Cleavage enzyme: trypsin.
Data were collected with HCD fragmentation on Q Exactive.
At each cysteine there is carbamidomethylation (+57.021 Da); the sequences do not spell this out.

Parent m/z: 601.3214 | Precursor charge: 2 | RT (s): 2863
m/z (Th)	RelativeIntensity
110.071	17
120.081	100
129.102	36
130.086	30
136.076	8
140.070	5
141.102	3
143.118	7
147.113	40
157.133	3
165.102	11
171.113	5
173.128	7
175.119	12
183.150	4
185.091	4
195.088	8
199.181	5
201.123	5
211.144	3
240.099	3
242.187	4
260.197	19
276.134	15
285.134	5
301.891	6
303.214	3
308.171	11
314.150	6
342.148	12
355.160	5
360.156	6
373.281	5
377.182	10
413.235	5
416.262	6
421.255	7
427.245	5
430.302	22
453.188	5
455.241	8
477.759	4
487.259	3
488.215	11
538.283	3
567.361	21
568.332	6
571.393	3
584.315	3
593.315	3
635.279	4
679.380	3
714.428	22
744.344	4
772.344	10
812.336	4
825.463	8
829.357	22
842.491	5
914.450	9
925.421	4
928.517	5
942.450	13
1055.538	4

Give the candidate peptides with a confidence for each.
[-17.0265]-QTFQFHGILK
Confidence in the match: high, 99%

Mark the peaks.
147.113: y1, 260.197: y2, 373.281: y3, 430.302: y4, 567.361: y5, 714.428: y6, 842.491: y7, 360.156: b3, 488.215: b4, 635.279: b5, 772.344: b6, 829.357: b7, 942.450: b8, 1055.538: b9, 129.102: y1-H2O, 130.086: y1-NH3, 242.187: y2-H2O, 825.463: y7-NH3, 413.235: y7-NH3 2+, 342.148: b3-H2O, 812.336: b7-NH3, 925.421: b8-NH3, 185.091: a2, 744.344: a6, 914.450: a8, 143.118: int(GI-CO), 171.113: int(GI), 195.088: int(HG), 276.134: int(FQ), 285.134: int(FH), 308.171: int(HGI), 377.182: int(TFQ), 421.255: int(HGIL), 455.241: int(FHGI), 110.071: imm(H), 120.081: imm(F)

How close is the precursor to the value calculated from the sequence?
The deviation from the calculated m/z of 601.3218 is -0.7 ppm.

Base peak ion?
It is imm(F) at m/z 120.081: the immonium ion of phenylalanine.

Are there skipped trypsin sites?
No, none.